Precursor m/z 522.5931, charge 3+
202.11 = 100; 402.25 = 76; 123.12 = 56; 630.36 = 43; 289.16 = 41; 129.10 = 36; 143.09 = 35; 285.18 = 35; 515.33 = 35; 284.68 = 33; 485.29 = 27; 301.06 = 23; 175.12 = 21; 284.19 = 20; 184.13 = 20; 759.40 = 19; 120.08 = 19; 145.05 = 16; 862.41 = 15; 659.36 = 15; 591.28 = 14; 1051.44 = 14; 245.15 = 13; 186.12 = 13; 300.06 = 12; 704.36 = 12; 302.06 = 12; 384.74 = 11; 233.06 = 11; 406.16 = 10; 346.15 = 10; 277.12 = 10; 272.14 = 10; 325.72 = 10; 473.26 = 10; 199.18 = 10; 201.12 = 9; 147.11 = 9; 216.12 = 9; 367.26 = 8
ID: GKFEELCEDLINR - high
Modified residues: none
Calculated monoisotopic mass: 1564.7555 Da
Precursor error: +1.2 ppm
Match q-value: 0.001
Protein: Chaperone protein DnaK (dnaK, D1J774)
Protein positions: 302-314
Order not shown by the fragments: G1-K2, F3-E5
Explained peaks:
202.11 = 100 [n/a]; 402.25 = 76 [y3]; 123.12 = 56 [n/a]; 630.36 = 43 [y5]; 289.16 = 41 [y2]; 129.10 = 36 [n/a]; 143.09 = 35 [n/a]; 285.18 = 35 [n/a]; 515.33 = 35 [y4]; 284.68 = 33 [n/a]; 485.29 = 27 [n/a]; 301.06 = 23 [n/a]; 175.12 = 21 [y1]; 284.19 = 20 [n/a]; 184.13 = 20 [n/a]; 759.40 = 19 [y6]; 120.08 = 19 [immonium F]; 145.05 = 16 [n/a]; 862.41 = 15 [y7]; 659.36 = 15 [n/a]; 591.28 = 14 [b5]; 1051.44 = 14 [b9]; 245.15 = 13 [n/a]; 186.12 = 13 [b2]; 300.06 = 12 [n/a]; 704.36 = 12 [b6]; 302.06 = 12 [n/a]; 384.74 = 11 [n/a]; 233.06 = 11 [n/a]; 406.16 = 10 [int FEE]; 346.15 = 10 [n/a]; 277.12 = 10 [n/a]; 272.14 = 10 [y2-NH3]; 325.72 = 10 [n/a]; 473.26 = 10 [n/a]; 199.18 = 10 [n/a]; 201.12 = 9 [n/a]; 147.11 = 9 [n/a]; 216.12 = 9 [n/a]; 367.26 = 8 [n/a]

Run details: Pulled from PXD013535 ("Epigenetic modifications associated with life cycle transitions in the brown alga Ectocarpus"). Taxon: Ectocarpus siliculosus. The study surveys histone post-translational modifications in the brown alga Ectocarpus by mass spectrometry of gel-purified histones. It combines this census with ChIP-seq and RNA-seq of sporophyte and gametophyte generations to relate histone marks to generation-biased gene expression. The deposited runs are identification runs. enzyme=trypsin. The spectra come from Q Exactive HF-X, and fragmentation was by HCD.